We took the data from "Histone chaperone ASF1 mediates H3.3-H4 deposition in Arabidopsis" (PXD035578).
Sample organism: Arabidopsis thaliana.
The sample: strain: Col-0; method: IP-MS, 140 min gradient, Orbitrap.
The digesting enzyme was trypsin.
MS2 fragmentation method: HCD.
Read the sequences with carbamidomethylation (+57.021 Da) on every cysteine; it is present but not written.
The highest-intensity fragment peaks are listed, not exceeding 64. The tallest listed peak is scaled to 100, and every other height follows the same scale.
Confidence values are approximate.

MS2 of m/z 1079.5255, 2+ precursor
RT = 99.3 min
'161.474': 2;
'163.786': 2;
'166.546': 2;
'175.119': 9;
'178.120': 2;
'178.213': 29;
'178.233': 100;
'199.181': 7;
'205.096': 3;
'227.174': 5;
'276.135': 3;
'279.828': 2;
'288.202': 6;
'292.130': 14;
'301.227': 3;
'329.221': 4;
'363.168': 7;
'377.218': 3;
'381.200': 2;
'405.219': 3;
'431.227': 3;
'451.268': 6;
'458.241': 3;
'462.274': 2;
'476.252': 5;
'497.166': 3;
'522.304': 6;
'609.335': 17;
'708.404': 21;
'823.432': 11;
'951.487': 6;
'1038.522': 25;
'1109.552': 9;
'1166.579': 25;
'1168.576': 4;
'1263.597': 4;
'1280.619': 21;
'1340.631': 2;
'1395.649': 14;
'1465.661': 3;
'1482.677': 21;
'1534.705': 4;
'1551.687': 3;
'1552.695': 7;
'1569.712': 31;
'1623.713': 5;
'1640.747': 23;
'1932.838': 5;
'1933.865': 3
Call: LLSGFASSDNGASQDVSAYLR - 0.99
Monoisotopic mass: 2157.0338 Da; Error: +1.2 ppm; Intensity explained: 63%; Bond coverage: 17 of 20; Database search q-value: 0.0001; Order taken from the database: S3-F5
Peak identities: y15 1569.712, y11 1166.579, y9 1038.522, y16 1640.747, y12 1280.619, y6 708.404, y14 1482.677, y5 609.335, int SGF 292.130, y13 1395.649, y7 823.432, y1 175.119, y10 1109.552, y15-NH3 1552.695, a2 199.181, int SGFA 363.168, y4 522.304, y8 951.487, y3 451.268, y2 288.202, b2 227.174, y16-NH3 1623.713, y12-NH3 1263.597, int GF 205.096, y14-NH3 1465.661, y15-H2O 1551.687, int GFA 276.135